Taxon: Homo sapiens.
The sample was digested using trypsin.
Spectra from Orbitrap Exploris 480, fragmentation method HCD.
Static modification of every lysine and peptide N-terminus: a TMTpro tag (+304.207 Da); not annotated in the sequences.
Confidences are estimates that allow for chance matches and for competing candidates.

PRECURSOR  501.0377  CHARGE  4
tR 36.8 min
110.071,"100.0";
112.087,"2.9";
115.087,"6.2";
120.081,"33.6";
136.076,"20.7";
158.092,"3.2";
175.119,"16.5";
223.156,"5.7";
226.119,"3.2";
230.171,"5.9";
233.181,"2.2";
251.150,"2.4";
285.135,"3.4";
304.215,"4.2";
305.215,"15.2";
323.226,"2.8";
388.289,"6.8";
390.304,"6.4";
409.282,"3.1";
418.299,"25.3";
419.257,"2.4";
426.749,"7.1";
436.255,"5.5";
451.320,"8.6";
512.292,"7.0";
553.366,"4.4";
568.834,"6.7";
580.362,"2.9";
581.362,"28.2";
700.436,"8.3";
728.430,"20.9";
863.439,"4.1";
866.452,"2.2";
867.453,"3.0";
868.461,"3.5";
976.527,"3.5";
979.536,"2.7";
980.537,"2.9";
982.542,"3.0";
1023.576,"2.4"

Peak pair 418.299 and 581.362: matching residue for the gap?
The spacing comes out at 163.063. That corresponds to tyrosine (Y), residue mass 163.063.

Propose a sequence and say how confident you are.
LYFHIGETEKR
Assignment confidence: secure

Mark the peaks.
110.07,immonium H
112.09,immonium R-NH3
120.08,immonium F
136.08,immonium Y
158.09,y1-NH3
175.12,y1
223.16,int(HI-CO)
251.15,int(HI)
285.14,int(FH)
304.22,y2++
305.22,tag ion
390.30,a1
418.30,b1
419.26,y4++
512.29,y6++
553.37,a2
568.83,y7++
581.36,b2
700.44,a3
728.43,b3
1023.58,y6